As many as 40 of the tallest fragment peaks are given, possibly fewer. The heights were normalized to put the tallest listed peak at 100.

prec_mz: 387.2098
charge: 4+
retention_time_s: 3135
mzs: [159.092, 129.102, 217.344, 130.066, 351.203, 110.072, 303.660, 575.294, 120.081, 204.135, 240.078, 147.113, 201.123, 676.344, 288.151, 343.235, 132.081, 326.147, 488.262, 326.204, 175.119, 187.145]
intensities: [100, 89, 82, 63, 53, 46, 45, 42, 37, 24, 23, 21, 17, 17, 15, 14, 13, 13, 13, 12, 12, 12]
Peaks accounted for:
imm(H) 110.07
imm(F) 120.08
y1-H2O 129.10
y1 147.11
imm(W) 159.09
y2 204.14
y5^2 288.15
int(TSH) 326.15
b3-NH3 326.20
b3 343.24
y3 351.20
y4 488.26
y5 575.29
y6 676.34
Best hit: KTLWNNLTSHFGK [high]
Formula: C71H108N20O19
Theoretical neutral mass: 1544.8100 Da
Protein match: Ribosomal RNA small subunit methyltransferase A (rsmA, P59156)
Location: 235-247
Organism: Streptococcus mutans

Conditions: Organism of origin: Streptococcus mutans serotype C. Recorded for this sample: material: cytoplasmic membrane; medium: Terleckyj defined medium; genotype: wild type. Protease: trypsin. The measurements were made on Q Exactive HF.